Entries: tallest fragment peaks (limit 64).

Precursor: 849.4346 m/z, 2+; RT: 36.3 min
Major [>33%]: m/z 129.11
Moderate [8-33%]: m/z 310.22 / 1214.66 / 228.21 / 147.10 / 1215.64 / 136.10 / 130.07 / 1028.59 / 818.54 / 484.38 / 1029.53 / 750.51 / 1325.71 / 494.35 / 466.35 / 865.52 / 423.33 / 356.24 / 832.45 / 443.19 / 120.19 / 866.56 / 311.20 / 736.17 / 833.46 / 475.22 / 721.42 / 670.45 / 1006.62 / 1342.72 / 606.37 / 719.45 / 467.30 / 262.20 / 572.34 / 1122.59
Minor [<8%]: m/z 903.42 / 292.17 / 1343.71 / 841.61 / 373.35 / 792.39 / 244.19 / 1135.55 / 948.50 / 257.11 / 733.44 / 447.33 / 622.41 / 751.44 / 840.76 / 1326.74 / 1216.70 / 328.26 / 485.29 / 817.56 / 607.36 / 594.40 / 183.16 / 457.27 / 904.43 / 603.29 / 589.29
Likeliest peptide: [+57.0215]-AVKQWYDQQAIYK, favoured
Observed mass: 1696.855 Da
Assignments: 129.11 b1, 136.10 imm(Y), 147.10 y1, 228.21 b2, 292.17 y2-H2O, 310.22 y2, 328.26 a3, 356.24 b3, 423.33 y3, 466.35 b4-H2O, 484.38 b4, 485.29 b4 isotope, 494.35 y4, 622.41 y5, 670.45 b5, 733.44 y6-NH3, 736.17 y11²⁺, 750.51 y6, 751.44 y6 isotope, 865.52 y7, 948.50 b7, 1028.59 y8, 1029.53 y8 isotope, 1214.66 y9, 1215.64 y9 isotope, 1325.71 y10-NH3, 1326.74 y10-NH3 isotope, 1342.72 y10, 1343.71 y10 isotope

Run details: The sample analysed here came from Exaiptasia diaphana. The sample: material: host tissue fraction (symbionts removed). Enzyme used for proteolysis: trypsin. Which instrument and fragmentation? Orbitrap Fusion Lumos and HCD. Fragment tolerance: 0.5 m/z.